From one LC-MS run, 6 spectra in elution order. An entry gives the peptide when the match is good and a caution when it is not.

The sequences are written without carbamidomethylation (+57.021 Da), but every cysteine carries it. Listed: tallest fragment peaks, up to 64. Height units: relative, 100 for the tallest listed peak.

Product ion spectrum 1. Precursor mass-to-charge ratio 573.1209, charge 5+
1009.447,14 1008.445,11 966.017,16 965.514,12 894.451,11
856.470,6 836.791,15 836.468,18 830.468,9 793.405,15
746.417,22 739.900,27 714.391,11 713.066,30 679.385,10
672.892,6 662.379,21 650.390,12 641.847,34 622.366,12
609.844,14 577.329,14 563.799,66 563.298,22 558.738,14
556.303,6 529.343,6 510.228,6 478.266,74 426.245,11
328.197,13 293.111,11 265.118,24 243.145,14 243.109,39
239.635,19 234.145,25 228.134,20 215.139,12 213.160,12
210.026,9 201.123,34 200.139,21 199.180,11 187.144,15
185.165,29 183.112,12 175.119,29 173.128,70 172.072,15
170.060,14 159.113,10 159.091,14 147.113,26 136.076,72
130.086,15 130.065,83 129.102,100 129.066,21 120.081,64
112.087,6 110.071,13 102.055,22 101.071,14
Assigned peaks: y1 +K at 147.113, y2 +S at 234.145, y4 +PF at 478.266, y4^2 at 239.635, y5 +V at 577.329, y7 +SE at 793.405, y8 +T at 894.451, y18^3 at 679.385, y19^3 +T at 713.066, b2 +AG at 129.066, b3 +N at 243.109, y1-H2O at 129.102, y1-NH3 at 130.086, b7-NH3 at 510.228, a2 at 101.071, internal GGG at 172.072, internal LGG at 228.134, imm. E at 102.055, imm. R-NH3 at 112.087, imm. F at 120.081
Assignment: AGNLGGGVVTIERSKSKITVTSEVPFSK [very likely, 90%]
PTMs: none; Error: +0.8 ppm; Source protein: Large ribosomal subunit protein eL22 (RPL22, P35268); Precursor neutral mass: 2860.568 Da

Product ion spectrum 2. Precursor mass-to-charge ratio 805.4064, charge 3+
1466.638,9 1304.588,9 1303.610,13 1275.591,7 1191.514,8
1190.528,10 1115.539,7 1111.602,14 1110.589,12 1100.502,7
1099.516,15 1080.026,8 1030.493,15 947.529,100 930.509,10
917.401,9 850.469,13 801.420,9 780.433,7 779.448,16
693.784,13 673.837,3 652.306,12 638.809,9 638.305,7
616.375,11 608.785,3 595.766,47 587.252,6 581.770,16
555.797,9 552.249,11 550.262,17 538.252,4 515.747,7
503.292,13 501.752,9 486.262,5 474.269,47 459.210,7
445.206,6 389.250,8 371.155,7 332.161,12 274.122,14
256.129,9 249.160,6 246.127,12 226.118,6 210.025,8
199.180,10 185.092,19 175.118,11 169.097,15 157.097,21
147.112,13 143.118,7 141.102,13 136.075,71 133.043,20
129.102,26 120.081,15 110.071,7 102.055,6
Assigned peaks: y1 +K at 147.112, y3 +NK at 389.250, y4 +N at 503.292, y5 +L at 616.375, y6 +Y at 779.448, y7 +A at 850.469, y8 +P at 947.529, y8^2 at 474.269, y9 +Y at 1110.589, y9^2 at 555.797, b2 +SP at 185.092, b3 +A at 256.129, b4 +D at 371.155, b8 at 917.401, b8^2 at 459.210, b9 +I at 1030.493, b9^2 at 515.747, b10 +C at 1190.528, b10^2 at 595.766, b11 +I at 1303.610, b11^2 at 652.306, y1-H2O at 129.102, y4-NH3 at 486.262, y8-NH3 at 930.509, b10-NH3^2 at 587.252, a2 at 157.097, internal PA-CO at 141.102, internal PA at 169.097, internal IC-CO at 246.127, internal IC at 274.122, internal YPA at 332.161, imm. F at 120.081, imm. C(cam) at 133.043, imm. Y at 136.075, y9 13C at 1111.602
Assignment: SPADQDRFICIYPAYLNNKK isolated at M+1 [very likely, 90%]
PTMs: only the fixed ones; Source protein: Signal recognition particle 19 kDa protein (SRP19, P09132); Precursor neutral mass: 2413.197 Da (M+1 peak)

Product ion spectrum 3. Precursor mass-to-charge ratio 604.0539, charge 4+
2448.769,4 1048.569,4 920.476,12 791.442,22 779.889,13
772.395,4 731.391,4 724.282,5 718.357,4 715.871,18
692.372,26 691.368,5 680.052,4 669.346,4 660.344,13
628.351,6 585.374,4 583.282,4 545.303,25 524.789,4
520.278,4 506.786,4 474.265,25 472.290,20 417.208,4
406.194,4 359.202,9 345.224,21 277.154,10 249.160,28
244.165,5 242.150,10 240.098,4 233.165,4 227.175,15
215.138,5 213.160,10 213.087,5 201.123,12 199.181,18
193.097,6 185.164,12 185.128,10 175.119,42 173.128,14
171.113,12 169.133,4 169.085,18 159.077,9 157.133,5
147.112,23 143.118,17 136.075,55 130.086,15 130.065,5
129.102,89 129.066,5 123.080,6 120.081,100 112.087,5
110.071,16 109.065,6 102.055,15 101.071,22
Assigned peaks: y1 +R at 175.119, y3 +AV at 345.224, y4 +E at 474.265, y5 +A at 545.303, y6 +F at 692.372, y7 +V at 791.442, y8 +E at 920.476, y9 +K at 1048.569, y9^2 at 524.789, y12^2 +DGV at 660.344, b2 +YL at 277.154, b3 +E at 406.194, y13-NH3^2 at 715.871, y14-NH3^2 at 779.889, a2 at 249.160, internal AV-CO at 143.118, internal AL-CO at 157.133, internal SA at 159.077, internal AV at 171.113, internal AL at 185.128, internal LQ at 242.150, imm. Q at 101.071, imm. E at 102.055, imm. R-NH3 at 112.087, imm. F at 120.081, imm. Y at 136.075
Assignment: YLECSALQQDGVKEVFAEAVR isolated at M+1 [very likely, 90%]
PTMs: only the fixed ones; Source protein: Rho-related GTP-binding protein RhoG (RHOG, P84095); Precursor neutral mass: 2412.186 Da (M+1 peak)

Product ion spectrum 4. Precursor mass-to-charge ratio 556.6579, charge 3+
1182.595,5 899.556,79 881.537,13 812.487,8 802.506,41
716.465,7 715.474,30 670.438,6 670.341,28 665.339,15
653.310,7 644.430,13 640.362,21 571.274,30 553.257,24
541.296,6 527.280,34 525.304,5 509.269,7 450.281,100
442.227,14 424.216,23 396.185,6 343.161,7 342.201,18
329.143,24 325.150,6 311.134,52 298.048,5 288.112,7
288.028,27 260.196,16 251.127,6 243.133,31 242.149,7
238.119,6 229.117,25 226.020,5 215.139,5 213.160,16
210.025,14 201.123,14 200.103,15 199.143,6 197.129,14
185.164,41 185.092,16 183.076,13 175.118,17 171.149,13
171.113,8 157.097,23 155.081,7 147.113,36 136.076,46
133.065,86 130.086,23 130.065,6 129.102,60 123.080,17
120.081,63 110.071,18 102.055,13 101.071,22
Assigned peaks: y1 +K at 147.113, y2 +I at 260.196, y6 at 644.430, y7 +A at 715.474, y8 +S at 802.506, y9 +P at 899.556, y9^2 at 450.281, b2 +QA at 200.103, b3 +Q[Deamidated] at 329.143, b4 +I at 442.227, b5 +E at 571.274, b6 +V at 670.341, b12 at 1182.595, y1-H2O at 129.102, y1-NH3 at 130.086, y9-H2O at 881.537, b2-NH3 at 183.076, b3-H2O at 311.134, b4-H2O at 424.216, b5-H2O at 553.257, b6-NH3 at 653.310, a1 at 101.071, internal PS-CO at 157.097, internal VV-CO at 171.149, internal PS at 185.092, internal VP at 197.129, internal VV at 199.143, internal EV-CO at 201.123, internal Q[Deamidated]I-CO at 215.139, internal EV at 229.117, internal Q[Deamidated]I at 243.133, internal IEV at 342.201, internal PSAS at 343.161, internal PSASAL at 527.280, imm. E at 102.055
Assignment: QAQ[Deamidated]IEVVPSASALIIK [toss-up, 50%]; Q[Deamidated]AQIEVVPSASALIIK [toss-up, 50%]
Source protein: Large ribosomal subunit protein uL11 (RPL12, P30050); Precursor neutral mass: 1666.952 Da

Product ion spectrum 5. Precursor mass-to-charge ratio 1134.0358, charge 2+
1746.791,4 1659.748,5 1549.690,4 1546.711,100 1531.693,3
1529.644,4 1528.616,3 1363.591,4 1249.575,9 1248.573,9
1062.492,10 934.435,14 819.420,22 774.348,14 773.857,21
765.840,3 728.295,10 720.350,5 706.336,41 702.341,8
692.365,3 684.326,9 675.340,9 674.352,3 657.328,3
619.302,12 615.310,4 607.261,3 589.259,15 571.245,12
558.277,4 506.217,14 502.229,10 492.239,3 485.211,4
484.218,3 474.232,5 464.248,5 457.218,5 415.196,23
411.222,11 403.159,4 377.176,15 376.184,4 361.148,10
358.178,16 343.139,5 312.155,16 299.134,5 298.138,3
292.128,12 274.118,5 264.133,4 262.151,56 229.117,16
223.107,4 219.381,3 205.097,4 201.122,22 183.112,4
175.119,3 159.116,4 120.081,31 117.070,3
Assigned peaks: y1 +R at 175.119, y2 +S at 262.151, y3 +D at 377.176, y4 +E at 506.217, y5 +L at 619.302, y6 +S at 706.336, y7 +I at 819.420, y8 +D at 934.435, y9 +Q at 1062.492, y10 +W at 1248.573, y13 +PSN at 1546.711, y13^2 at 773.857, y15 +SL at 1746.791, b2 +EV at 229.117, b3 +F at 376.184, b6 +GSS at 607.261, b7 +L at 720.350, b3-H2O at 358.178, b4-H2O at 415.196, b5-H2O at 502.229, b6-H2O at 589.259, b7-H2O at 702.341, a2 at 201.122, internal FG at 205.097, internal FGS-H2O at 274.118, internal FGS at 292.128, internal PSN at 299.134, internal PSNW at 485.211, internal PSNWQD at 728.295, imm. F at 120.081, y10 13C at 1249.575
Assignment: EVFGSSLPSNWQDISLEDSR isolated at M+1 [very likely, 90%]
PTMs: none; Source protein: Large ribosomal subunit protein mL50 (MRPL50, Q8N5N7); Precursor neutral mass: 2266.057 Da (M+1 peak)

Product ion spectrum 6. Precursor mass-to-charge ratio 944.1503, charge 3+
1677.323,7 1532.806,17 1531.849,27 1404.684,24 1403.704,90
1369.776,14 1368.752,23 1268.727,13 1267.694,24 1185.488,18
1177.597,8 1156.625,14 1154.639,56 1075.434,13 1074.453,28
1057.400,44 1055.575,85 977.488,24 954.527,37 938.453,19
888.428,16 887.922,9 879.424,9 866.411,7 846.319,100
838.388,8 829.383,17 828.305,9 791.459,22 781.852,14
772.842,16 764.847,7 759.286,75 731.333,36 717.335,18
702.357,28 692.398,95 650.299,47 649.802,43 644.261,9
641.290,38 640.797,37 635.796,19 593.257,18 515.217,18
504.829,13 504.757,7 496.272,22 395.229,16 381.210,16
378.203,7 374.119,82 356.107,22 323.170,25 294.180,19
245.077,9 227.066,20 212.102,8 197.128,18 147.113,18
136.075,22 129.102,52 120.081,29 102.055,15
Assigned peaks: y1 +K at 147.113, y2 +F at 294.180, y3 +T at 395.229, y4 +T at 496.272, y6 +PV at 692.398, y7 +V at 791.459, y8 +Y at 954.527, y9 +T at 1055.575, y10 +V at 1154.639, y12 +TL at 1368.752, y13 +Y at 1531.849, b4 at 515.217, b5 +E at 644.261, b6 +D at 759.286, b7 +S at 846.319, b9 +PN at 1057.400, b10 +K at 1185.488, b10^2 at 593.257, b11^2 +L at 649.802, b12^2 +Y at 731.333, b13^2 +T at 781.852, b14^2 +L at 838.388, b15^2 +V at 887.922, b16^2 +T at 938.453, y1-H2O at 129.102, y3-NH3 at 378.203, b7-H2O at 828.305, b11-H2O^2 at 640.797, b11-NH3^2 at 641.290, b13-H2O^2 at 772.842, b14-H2O^2 at 829.383, b15-NH3^2 at 879.424, internal VP at 197.128, internal PN at 212.102, internal ED-H2O at 227.066, internal ED at 245.077, internal EDE-H2O at 356.107, internal EDE at 374.119, imm. E at 102.055, imm. F at 120.081, imm. Y at 136.075, b11^2 13C at 650.299, b15^2 13C at 888.428
Assignment: RNEDEDSPNKLYTLVTYVPVTTFK isolated at M+1 [very likely, 90%]
PTMs: none; Source protein: Large ribosomal subunit protein eL31 (RPL31, P62899); Precursor neutral mass: 2829.429 Da (M+1 peak)

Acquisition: Sampled organism(s): Homo sapiens. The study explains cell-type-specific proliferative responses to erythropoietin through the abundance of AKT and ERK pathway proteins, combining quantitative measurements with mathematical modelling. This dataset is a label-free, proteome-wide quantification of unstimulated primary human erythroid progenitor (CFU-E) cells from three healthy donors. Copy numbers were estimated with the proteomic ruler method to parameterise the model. Conditions of this sample: strain: primary erythroid progenitor (CFU-E) cells; material: whole cell lysate; clinical group: healthy donor; treatment: unstimulated, growth factor deprived; method: label-free LC-MS/MS, Q Exactive. Protease: trypsin. How were the ions fragmented? By HCD.